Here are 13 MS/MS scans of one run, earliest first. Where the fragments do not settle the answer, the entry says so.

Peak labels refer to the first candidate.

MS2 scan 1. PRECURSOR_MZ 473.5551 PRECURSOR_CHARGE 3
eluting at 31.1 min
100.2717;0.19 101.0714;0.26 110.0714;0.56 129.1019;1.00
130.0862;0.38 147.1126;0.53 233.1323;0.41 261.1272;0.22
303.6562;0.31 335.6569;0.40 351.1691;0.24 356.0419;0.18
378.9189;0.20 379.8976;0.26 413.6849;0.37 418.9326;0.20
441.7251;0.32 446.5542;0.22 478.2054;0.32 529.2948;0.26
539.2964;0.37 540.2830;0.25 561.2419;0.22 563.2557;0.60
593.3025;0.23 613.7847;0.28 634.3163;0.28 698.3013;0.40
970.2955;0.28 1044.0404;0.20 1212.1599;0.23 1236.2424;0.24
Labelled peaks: 129.1019 = y1-18 | 563.2557 = b10^2 | 110.0714 = immonium H | 147.1126 = y1 | 698.3013 = b6 | 130.0862 = y1-17 | 413.6849 = b7^2 | 478.2054 = b8^2 | 101.0714 = immonium Q | 529.2948 = y5-64 | 351.1691 = y3 | 593.3025 = y5 | 561.2419 = b5
Ranked matches:
1. GREM[Oxidation]AHQELGM[Oxidation]K - 99%

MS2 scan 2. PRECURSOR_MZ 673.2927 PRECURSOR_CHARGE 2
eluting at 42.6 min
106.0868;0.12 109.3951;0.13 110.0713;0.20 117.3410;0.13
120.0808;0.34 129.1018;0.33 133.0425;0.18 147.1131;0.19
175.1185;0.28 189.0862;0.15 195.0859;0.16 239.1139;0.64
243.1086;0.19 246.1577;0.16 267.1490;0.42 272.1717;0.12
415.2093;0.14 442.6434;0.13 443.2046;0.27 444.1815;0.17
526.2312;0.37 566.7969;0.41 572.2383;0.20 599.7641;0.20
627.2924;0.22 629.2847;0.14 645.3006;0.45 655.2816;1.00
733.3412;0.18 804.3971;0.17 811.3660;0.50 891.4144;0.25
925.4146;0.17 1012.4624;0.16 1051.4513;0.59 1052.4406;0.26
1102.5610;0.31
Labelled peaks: 1051.4513 = y9 | 267.1490 = a2 | 526.2312 = y9^2 | 120.0808 = immonium F | 175.1185 = y1 | 891.4144 = y8 | 599.7641 = y10^2 | 733.3412 = y6 | 133.0425 = immonium C(cam) | 804.3971 = y7 | 246.1577 = y2
Ranked matches:
1. FFC[Carbamidomethyl]SADDKEAR - 99%

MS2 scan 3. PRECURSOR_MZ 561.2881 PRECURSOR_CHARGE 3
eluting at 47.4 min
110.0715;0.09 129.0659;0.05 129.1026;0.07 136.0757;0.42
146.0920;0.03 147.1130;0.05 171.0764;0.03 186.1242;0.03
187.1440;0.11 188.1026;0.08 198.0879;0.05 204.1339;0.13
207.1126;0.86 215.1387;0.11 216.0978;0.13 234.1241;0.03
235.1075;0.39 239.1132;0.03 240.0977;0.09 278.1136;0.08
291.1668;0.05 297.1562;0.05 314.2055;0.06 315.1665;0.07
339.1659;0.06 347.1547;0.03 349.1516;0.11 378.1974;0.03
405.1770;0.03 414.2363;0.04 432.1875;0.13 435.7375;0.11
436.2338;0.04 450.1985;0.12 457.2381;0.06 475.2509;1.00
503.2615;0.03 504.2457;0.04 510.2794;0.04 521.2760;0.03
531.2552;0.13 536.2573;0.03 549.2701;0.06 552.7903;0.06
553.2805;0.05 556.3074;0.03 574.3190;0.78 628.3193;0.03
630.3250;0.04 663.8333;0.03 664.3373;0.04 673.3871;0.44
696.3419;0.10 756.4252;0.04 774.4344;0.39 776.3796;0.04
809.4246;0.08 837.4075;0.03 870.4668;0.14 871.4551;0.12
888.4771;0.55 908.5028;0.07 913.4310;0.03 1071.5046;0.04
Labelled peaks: 888.4771 = b9-18 | 204.1339 = y2 | 110.0715 = immonium H | 240.0977 = b2-17 | 129.1026 = y1-18 | 339.1659 = b3-17 | 147.1130 = y1 | 1071.5046 = y10 | 664.3373 = y13^2 iso1 | 776.3796 = y7 | 663.8333 = y13^2 | 913.4310 = y8 | 628.3193 = y12^2 | 536.2573 = y10^2 | 239.1132 = b2-18 | 186.1242 = y2-18
Ranked matches:
1. QQVAAISAHNDETIGK - 90%
Likely co-fragmented peptide: AYNTVVPSSGK, charge 2, m/z 561.79; its peaks: 235.1075 = b2 | 291.1668 = y3 | 349.1516 = b3 | 378.1974 = y4 | 450.1985 = b4 | 475.2509 = y5 | 549.2701 = b5 | 574.3190 = y6 | 673.3871 = y7 | 774.4344 = y8

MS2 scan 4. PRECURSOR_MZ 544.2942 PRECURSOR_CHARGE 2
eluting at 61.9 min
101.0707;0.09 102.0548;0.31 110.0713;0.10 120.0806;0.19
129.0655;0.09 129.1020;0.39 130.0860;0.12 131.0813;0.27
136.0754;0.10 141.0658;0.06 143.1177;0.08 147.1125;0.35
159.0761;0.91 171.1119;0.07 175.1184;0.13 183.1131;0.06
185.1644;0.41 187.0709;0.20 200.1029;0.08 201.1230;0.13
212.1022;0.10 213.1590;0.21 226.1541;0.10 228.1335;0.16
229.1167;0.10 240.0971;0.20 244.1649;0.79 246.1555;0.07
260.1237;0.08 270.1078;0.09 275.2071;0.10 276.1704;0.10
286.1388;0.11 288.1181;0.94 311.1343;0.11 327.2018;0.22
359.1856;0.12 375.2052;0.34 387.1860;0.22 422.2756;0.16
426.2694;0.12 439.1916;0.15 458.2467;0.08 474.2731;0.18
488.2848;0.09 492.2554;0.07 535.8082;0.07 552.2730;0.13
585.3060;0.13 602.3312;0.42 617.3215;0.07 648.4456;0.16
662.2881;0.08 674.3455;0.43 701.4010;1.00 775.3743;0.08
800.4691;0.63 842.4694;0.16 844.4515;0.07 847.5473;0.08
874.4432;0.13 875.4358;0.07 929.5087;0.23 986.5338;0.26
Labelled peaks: 701.4010 = y6 | 288.1181 = b3 | 159.0761 = b2 | 244.1649 = y2 | 800.4691 = y7 | 602.3312 = y5 | 129.1020 = y1-18 | 147.1125 = y1 | 375.2052 = y3 | 102.0548 = immonium E | 131.0813 = a2 | 986.5338 = y9 | 929.5087 = y8 | 387.1860 = b4 | 327.2018 = VVQ internal | 187.0709 = GE internal | 474.2731 = y4 | 228.1335 = VQ internal | 201.1230 = EV-28 internal | 585.3060 = y5-17 | 426.2694 = VVQV internal | 130.0860 = y1-17 | 286.1388 = GEV internal | 226.1541 = y2-18 | 229.1167 = EV internal | 270.1078 = b3-18 | 101.0707 = immonium Q | 260.1237 = a3 | 141.0658 = b2-18
Ranked matches:
1. TGEVVQVMPK - 99%
Likely co-fragmented peptide: KALVTGASGGIGEEIAR, charge 3, m/z 543.64; its peaks: 175.1184 = y1 | 246.1555 = y2 | 488.2848 = y4 | 617.3215 = y5 | 674.3455 = y6 | 842.4694 = b10 | 844.4515 = y8

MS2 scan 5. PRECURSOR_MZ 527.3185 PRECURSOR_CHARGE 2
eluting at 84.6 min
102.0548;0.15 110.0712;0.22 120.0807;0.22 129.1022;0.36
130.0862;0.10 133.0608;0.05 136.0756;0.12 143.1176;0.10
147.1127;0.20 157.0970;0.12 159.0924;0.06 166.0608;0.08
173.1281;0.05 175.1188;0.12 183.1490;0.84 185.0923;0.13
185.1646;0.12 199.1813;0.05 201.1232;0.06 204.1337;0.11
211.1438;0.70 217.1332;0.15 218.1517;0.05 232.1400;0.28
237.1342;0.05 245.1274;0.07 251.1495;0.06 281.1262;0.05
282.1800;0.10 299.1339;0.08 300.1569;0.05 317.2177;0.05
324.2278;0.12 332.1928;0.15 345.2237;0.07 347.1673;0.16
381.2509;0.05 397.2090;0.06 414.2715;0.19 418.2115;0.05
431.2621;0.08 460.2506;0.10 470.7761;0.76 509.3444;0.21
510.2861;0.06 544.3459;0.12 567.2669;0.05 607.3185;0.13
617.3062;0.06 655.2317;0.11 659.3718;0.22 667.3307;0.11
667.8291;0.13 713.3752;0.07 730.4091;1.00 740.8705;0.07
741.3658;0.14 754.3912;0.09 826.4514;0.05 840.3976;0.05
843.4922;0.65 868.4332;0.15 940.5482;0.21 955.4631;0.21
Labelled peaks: 730.4091 = y7 | 183.1490 = a2 | 470.7761 = y9^2 | 211.1438 = b2 | 843.4922 = y8 | 129.1022 = y1-18 | 659.3718 = y6 | 940.5482 = y9 | 147.1127 = y1 | 332.1928 = y3 | 544.3459 = y5 | 324.2278 = b3 | 130.0862 = y1-17 | 282.1800 = PIA internal | 431.2621 = y4 | 397.2090 = PIAD internal | 201.1232 = y2-17 | 218.1517 = y2 | 300.1569 = IAD internal
Ranked matches:
1. LPIADIVNAK - 99%

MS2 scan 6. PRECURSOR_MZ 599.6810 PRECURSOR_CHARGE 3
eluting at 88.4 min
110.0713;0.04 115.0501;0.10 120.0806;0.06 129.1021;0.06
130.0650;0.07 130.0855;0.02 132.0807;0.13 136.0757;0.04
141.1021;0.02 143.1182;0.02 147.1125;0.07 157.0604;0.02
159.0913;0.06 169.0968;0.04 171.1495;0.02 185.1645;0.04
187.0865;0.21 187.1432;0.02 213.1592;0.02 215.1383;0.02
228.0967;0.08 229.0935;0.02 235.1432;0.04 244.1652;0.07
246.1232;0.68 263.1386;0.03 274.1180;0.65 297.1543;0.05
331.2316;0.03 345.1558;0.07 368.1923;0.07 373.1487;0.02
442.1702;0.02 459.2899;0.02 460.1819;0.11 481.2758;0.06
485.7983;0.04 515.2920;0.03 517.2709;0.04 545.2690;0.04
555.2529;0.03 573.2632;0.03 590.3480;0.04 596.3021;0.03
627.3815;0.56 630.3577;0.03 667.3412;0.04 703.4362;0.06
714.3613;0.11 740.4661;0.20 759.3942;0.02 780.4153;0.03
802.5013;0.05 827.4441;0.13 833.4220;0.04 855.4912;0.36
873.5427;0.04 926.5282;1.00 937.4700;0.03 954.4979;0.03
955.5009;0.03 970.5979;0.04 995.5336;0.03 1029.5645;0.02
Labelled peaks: 827.4441 = b7 | 714.3613 = b6 | 147.1125 = y1 | 703.4362 = y6 | 129.1021 = y1-18 | 802.5013 = y7 | 485.7983 = y9^2 | 970.5979 = y9 | 873.5427 = y8 | 590.3480 = y5 | 995.5336 = b9 | 130.0855 = y1-17 | 215.1383 = b2 | 187.1432 = a2
Ranked matches:
1. TIRPMDLPAVIESVKK - 90%

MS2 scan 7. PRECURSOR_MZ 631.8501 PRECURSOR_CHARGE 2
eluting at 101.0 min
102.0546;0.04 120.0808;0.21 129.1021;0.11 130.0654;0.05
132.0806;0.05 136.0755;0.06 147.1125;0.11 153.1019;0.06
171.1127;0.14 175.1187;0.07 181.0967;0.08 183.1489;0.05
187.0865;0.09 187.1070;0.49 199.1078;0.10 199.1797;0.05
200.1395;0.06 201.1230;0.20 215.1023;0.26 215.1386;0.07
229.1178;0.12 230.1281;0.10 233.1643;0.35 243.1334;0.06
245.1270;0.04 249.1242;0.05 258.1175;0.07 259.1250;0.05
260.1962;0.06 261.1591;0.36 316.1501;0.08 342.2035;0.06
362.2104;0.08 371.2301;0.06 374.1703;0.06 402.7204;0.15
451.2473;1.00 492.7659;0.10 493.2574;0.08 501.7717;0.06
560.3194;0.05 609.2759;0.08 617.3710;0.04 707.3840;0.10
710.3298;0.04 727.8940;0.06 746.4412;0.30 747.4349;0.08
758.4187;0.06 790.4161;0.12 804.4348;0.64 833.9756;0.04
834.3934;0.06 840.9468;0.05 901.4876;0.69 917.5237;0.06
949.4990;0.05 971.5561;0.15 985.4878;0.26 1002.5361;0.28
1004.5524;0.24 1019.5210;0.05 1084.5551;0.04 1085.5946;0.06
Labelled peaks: 451.2473 = y8^2 | 901.4876 = y8 | 804.4348 = y7 | 261.1591 = b2 | 233.1643 = a2 | 1002.5361 = y9 | 120.0808 = immonium F | 402.7204 = y7^2 | 171.1127 = TP-28 internal | 492.7659 = y9-18^2 | 707.3840 = y6 | 199.1078 = TP internal | 493.2574 = y9-17^2 | 362.2104 = b3 | 181.0967 = TP-18 internal | 175.1187 = y1 | 501.7717 = y9^2 | 560.3194 = y5 | 249.1242 = FT internal | 245.1270 = PF internal
Ranked matches:
1. LFTPPFINSAR - 99%
Likely co-fragmented peptide: DVTPLM[Oxidation]HNPQPFEILK, charge 3, m/z 632.33; its peaks: 147.1125 = y1 | 215.1023 = b2 | 260.1962 = y2 | 316.1501 = b3 | 746.4412 = y6 | 971.5561 = y8 | 1085.5946 = y9

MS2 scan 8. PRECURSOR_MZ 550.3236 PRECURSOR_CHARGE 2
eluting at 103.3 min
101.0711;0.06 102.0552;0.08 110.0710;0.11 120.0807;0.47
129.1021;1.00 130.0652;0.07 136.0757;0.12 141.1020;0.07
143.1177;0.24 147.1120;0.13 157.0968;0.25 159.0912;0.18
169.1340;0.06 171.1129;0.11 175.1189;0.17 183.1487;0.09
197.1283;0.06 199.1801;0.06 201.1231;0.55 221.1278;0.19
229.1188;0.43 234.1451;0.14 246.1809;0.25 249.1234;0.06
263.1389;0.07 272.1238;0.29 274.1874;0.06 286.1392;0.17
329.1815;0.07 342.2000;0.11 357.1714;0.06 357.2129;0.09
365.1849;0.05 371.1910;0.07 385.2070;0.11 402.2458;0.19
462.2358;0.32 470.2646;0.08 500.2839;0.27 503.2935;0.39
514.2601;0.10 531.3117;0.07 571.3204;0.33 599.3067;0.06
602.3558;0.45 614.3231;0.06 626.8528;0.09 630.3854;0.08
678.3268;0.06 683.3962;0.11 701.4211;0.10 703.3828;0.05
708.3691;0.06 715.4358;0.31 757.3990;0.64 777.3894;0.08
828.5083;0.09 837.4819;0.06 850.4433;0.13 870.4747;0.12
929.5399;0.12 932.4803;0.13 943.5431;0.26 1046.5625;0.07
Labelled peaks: 129.1021 = y1-18 | 246.1809 = y2 | 143.1177 = a2 | 286.1392 = b3 | 147.1120 = y1 | 929.5399 = y9 | 171.1129 = b2 | 683.3962 = y7-18 | 701.4211 = y7 | 630.3854 = y6 | 470.2646 = b5 | 531.3117 = y5
Ranked matches:
1. GIDLAVDAVVK - 50%
2. GIDLAVADVVK - 40%
Different peptides fit this precursor.

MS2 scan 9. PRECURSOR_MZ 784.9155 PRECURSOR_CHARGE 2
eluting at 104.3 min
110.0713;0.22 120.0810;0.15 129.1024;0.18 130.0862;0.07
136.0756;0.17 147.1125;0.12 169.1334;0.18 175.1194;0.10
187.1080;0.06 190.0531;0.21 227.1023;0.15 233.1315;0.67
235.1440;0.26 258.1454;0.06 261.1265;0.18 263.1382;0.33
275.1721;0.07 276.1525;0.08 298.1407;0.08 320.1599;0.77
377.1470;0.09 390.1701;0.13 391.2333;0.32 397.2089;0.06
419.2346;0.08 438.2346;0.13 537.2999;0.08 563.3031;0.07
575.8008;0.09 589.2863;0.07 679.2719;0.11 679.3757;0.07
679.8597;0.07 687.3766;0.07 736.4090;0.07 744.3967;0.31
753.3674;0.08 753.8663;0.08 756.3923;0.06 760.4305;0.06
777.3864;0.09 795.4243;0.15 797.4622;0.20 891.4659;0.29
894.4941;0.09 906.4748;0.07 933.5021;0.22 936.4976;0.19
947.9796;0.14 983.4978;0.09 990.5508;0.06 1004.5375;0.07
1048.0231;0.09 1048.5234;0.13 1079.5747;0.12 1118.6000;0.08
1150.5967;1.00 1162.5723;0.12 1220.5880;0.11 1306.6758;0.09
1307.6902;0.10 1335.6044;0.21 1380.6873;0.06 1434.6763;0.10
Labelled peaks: 1150.5967 = y10 | 320.1599 = b3 | 263.1382 = b2 | 235.1440 = a2 | 129.1024 = y1-18 | 136.0756 = immonium Y | 120.0810 = immonium F | 147.1125 = y1 | 1307.6902 = y12 iso1 | 575.8008 = y10^2 | 1306.6758 = y12 | 276.1525 = y2 | 906.4748 = y8 | 130.0862 = y1-17 | 563.3031 = y5 | 258.1454 = y2-18
Ranked matches:
1. VYGVPFTEISVTEK - 99%
Likely co-fragmented peptide: WIHSIVAEPEIGQVYEGTVVK, charge 3, m/z 785.42; its peaks: 736.4090 = b6 | 795.4243 = y7 | 894.4941 = y8 | 936.4976 = b8 | 1079.5747 = y10

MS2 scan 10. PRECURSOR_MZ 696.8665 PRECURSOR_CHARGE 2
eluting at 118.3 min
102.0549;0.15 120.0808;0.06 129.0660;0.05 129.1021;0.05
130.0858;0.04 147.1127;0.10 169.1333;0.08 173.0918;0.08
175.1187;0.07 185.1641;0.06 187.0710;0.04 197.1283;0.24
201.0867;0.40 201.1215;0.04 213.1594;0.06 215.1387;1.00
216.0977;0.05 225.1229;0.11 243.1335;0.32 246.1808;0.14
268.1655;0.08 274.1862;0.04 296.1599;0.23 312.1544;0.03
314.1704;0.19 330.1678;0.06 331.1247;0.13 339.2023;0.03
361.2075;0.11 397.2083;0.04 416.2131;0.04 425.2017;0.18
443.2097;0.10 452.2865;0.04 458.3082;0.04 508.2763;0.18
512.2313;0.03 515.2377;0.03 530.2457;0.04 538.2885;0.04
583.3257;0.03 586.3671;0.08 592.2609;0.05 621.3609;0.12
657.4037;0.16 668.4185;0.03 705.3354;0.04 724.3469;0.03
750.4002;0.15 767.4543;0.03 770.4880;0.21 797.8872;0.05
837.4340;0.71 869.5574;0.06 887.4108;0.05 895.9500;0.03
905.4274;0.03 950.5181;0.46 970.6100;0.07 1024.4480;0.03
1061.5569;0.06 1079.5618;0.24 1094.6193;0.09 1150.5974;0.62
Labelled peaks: 215.1387 = a2 | 837.4340 = y7 | 1150.5974 = y10 | 950.5181 = y8 | 201.0867 = AE internal | 243.1335 = b2 | 1079.5618 = y9 | 296.1599 = b3-18 | 314.1704 = b3 | 508.2763 = y4 | 425.2017 = b4-18 | 102.0549 = a1 | 750.4002 = y6 | 246.1808 = y2 | 621.3609 = y5 | 225.1229 = b2-18 | 361.2075 = y3 | 443.2097 = b4 | 147.1127 = y1 | 173.0918 = AE-28 internal | 120.0808 = immonium F | 1061.5569 = y9-18 | 330.1678 = ELS internal | 129.1021 = y1-18 | 201.1215 = LS internal | 538.2885 = b5-18 | 130.0858 = y1-17 | 312.1544 = ELS-18 internal
Ranked matches:
1. EIAELSEIFDVK - 99%
Likely co-fragmented peptide: TNDIAGDGTTTATVLAQAIVR, charge 3, m/z 696.70; its peaks: 175.1187 = y1 | 216.0977 = b2 | 274.1862 = y2 | 331.1247 = b3 | 458.3082 = y4 | 586.3671 = y5 | 657.4037 = y6 | 770.4880 = y7 | 869.5574 = y8

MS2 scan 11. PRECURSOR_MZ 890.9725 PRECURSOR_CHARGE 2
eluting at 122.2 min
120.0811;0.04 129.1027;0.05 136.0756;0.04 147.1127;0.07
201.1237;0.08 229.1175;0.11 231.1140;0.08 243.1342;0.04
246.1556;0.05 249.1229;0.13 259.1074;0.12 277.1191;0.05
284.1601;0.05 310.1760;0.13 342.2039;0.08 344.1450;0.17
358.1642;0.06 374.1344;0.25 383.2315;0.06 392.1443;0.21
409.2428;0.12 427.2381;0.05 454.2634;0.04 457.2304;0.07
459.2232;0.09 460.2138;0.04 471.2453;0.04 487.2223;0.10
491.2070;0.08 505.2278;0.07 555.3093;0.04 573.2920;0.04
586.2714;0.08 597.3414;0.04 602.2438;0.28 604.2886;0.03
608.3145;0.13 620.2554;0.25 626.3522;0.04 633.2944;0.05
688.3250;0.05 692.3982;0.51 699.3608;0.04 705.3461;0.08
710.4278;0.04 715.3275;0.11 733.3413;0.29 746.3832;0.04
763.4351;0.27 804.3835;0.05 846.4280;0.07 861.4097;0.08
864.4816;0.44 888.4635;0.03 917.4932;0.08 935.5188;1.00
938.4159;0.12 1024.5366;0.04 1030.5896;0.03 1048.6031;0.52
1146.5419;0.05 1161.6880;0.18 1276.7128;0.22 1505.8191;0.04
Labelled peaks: 935.5188 = y9 | 1048.6031 = y10 | 692.3982 = y6 | 864.4816 = y8 | 733.3413 = b6 | 602.2438 = b5-18 | 763.4351 = y7 | 620.2554 = b5 | 374.1344 = b3-18 | 1276.7128 = y12 | 392.1443 = b3 | 1161.6880 = y11 | 344.1450 = DLD internal | 249.1229 = a2 | 310.1760 = y2 | 409.2428 = y3 | 259.1074 = b2-18 | 715.3275 = b6-18 | 229.1175 = DL internal | 487.2223 = b4-18 | 342.2039 = LDL internal | 201.1237 = DL-28 internal | 705.3461 = a6 | 846.4280 = b7 | 457.2304 = DLDL internal | 505.2278 = b4 | 147.1127 = y1 | 383.2315 = PSVV internal | 284.1601 = PSV internal | 129.1027 = y1-18 | 277.1191 = b2 | 136.0756 = immonium Y | 120.0811 = immonium F | 1030.5896 = y10-18
Ranked matches:
1. EFDLDLIATAPSVVYK - 99%

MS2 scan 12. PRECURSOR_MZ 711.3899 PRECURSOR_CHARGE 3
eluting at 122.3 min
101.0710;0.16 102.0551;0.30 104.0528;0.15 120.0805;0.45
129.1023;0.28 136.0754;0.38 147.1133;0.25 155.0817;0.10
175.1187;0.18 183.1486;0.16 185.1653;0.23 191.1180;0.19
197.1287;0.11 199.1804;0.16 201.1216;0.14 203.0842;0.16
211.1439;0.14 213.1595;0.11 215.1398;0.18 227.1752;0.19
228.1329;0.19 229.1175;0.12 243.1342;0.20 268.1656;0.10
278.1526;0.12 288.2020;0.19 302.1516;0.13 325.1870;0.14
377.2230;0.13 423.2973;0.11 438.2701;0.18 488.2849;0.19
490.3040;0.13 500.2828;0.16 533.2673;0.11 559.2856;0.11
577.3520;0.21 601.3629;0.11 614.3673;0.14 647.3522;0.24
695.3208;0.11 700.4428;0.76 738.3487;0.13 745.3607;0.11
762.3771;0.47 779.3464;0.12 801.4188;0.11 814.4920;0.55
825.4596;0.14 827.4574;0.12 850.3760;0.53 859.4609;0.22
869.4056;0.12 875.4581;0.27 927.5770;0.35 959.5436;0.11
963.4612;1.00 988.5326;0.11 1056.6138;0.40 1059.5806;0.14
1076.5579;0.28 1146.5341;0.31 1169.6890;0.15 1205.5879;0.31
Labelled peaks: 963.4612 = b9 | 700.4428 = y6 | 814.4920 = y7 | 850.3760 = b8 | 120.0805 = immonium F | 1056.6138 = y9 | 927.5770 = y8 | 1205.5879 = b11 | 102.0551 = immonium E | 1076.5579 = b10 | 129.1023 = y1-18 | 147.1133 = y1 | 185.1653 = IV-28 internal | 243.1342 = LE internal | 228.1329 = IN internal | 191.1180 = a2 | 227.1752 = LL internal | 215.1398 = LE-28 internal | 438.2701 = INPL internal | 203.0842 = MA internal | 183.1486 = PL-28 internal | 199.1804 = LL-28 internal | 104.0528 = immonium M | 1169.6890 = y10 | 211.1439 = PL internal | 325.1870 = INP internal | 377.2230 = y3 | 490.3040 = y4 | 278.1526 = y2 | 779.3464 = b7 | 533.2673 = b5 | 213.1595 = IV internal | 423.2973 = PLIV internal
Ranked matches:
1. AFGEKDMALLEINPLIVMK - 99%
Likely co-fragmented peptide: DYVSRDEPLAILDFPDIR, charge 3, m/z 712.03; its peaks: 175.1187 = y1 | 288.2020 = y2 | 500.2828 = y4 | 647.3522 = y5 | 762.3771 = y6 | 875.4581 = y7 | 1059.5806 = y9

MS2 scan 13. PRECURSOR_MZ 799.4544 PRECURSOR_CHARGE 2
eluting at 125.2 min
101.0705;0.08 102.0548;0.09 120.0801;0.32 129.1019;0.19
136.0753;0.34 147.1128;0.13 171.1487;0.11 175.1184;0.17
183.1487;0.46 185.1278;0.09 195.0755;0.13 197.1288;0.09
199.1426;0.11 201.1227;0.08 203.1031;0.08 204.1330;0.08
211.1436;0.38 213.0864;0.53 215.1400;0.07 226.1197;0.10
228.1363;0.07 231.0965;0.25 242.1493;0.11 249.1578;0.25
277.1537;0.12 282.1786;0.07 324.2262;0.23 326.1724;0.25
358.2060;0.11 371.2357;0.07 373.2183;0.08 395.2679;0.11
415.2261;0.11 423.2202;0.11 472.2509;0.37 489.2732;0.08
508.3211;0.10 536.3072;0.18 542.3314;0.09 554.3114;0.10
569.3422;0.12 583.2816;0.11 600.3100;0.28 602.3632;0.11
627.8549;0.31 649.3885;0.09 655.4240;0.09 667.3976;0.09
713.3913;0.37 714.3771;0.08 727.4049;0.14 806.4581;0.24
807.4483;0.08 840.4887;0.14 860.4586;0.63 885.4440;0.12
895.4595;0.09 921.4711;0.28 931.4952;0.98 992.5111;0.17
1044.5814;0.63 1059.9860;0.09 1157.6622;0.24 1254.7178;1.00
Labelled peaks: 1254.7178 = y13 | 931.4952 = y10 | 1044.5814 = y11 | 860.4586 = y9 | 213.0864 = b2-18 | 183.1487 = LP-28 internal | 211.1436 = LP internal | 713.3913 = y8 | 472.2509 = y6 | 120.0801 = immonium F | 627.8549 = y13^2 | 600.3100 = y7 | 326.1724 = b3-18 | 231.0965 = b2 | 1157.6622 = y12 | 324.2262 = LPL internal | 129.1019 = y1-18 | 536.3072 = b5-18 | 147.1128 = y1 | 415.2261 = y5 | 242.1493 = LQ internal | 423.2202 = b4-18 | 358.2060 = y4 | 583.2816 = y7-17 | 554.3114 = b5 | 649.3885 = b6-18 | 102.0548 = a1 | 667.3976 = b6 | 197.1288 = TL-18 internal | 542.3314 = PLLAF internal | 185.1278 = LA internal | 101.0705 = immonium Q | 203.1031 = a2 | 204.1330 = y2 | 215.1400 = TL internal
Ranked matches:
1. ETLPLLAFLQGGPGGK - 99%

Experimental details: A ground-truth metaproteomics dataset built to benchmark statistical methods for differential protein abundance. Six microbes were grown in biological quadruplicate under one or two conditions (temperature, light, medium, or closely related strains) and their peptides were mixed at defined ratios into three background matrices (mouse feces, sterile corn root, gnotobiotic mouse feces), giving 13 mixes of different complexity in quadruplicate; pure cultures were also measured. Cleaved with trypsin. Fragmentation by HCD; spectra measured on Orbitrap Exploris 480.